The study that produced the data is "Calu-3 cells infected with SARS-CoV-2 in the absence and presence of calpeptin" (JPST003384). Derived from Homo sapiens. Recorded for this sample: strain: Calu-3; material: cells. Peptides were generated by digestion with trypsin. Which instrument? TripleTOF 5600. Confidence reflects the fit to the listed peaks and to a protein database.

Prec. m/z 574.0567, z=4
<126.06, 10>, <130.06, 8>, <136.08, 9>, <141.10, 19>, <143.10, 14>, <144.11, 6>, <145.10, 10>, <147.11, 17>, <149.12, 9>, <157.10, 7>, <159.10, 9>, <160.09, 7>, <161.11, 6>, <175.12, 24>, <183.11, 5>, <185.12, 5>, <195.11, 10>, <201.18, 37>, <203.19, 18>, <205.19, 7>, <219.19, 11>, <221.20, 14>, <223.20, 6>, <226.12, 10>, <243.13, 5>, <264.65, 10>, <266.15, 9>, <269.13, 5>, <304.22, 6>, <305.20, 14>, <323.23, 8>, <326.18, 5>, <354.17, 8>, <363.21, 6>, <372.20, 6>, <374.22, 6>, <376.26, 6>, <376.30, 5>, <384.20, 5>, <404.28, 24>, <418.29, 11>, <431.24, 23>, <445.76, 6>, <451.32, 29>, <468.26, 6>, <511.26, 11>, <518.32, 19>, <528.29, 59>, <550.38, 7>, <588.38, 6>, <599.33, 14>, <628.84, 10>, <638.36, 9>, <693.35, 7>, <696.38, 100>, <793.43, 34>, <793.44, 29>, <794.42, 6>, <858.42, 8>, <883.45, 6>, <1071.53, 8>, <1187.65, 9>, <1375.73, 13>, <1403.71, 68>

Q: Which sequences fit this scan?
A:
- (itraq8)-VNPFRPGDSEPPPAPGAQR	99%

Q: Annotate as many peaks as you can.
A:
175.12 y1
195.11 int PP
264.65 y5++
363.21 int PPPA
404.28 b1
431.24 y4
511.26 y15+++
518.32 b2
528.29 y5
599.33 y6
628.84 b9-H2O++
693.35 b10-H2O++
696.38 y7
793.44 y8
883.45 b14++
1187.65 b8
1375.73 a10
1403.71 b10

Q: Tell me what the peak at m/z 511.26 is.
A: At m/z 511.26: y15+++, corresponding to the last 15 residues (RPGDSEPPPAPGAQR), charge 3+.